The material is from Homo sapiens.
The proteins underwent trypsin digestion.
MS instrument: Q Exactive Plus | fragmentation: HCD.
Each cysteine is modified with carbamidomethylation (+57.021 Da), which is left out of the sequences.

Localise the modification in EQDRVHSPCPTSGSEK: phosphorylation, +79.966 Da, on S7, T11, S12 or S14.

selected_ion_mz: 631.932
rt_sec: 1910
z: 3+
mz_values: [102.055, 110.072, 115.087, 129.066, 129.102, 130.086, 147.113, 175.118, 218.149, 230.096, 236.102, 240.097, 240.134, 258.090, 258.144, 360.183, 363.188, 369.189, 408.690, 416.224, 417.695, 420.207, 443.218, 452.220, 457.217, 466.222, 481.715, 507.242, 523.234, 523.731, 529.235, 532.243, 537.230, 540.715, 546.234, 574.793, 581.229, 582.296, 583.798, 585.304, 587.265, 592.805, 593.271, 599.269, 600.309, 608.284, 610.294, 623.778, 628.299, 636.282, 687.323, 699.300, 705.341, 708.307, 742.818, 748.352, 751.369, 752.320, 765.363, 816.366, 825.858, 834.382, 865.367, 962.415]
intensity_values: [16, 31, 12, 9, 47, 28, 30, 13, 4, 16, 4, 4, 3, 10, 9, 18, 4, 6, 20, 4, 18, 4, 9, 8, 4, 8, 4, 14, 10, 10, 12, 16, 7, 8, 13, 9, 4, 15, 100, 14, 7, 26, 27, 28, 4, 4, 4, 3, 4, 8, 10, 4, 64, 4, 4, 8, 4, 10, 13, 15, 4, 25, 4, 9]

It is S7, and not T11, that fits y9++ at 481.715, y7 at 705.341 and y9 at 962.415. The ions y5 at 507.242, y7 at 705.341 and y9 at 962.415 fit S7 and not S12. The evidence from y5 at 507.242, y7 at 705.341 and y9 at 962.415 fits S7 and not S14. The site turns out to be S7: EQDRVHS(+79.97)PCPTSGSEK.

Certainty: 99%
What each peak is: a1 = 102.055; imm. H = 110.072; y1-H2O = 129.102; y1-NH3 = 130.086; y1 = 147.113; int(PC-CO) = 230.096; b2-H2O = 240.097; int(PC) = 258.090; y2-H2O = 258.144; y3 = 363.188; b7-H3PO4++ = 417.695; y4 = 420.207; b8-H3PO4++ = 466.222; y9++ = 481.715; y5 = 507.242; b4 = 529.235; b9-H3PO4++ = 546.234; prec-H3PO4+++ = 599.269; a5 = 600.309; y6 = 608.284; b5-H2O = 610.294; b5 = 628.299; y7-H2O = 687.323; y7 = 705.341; y13-H2O++ = 752.320; b6 = 765.363; b7-H3PO4 = 834.382; y8 = 865.367; y9 = 962.415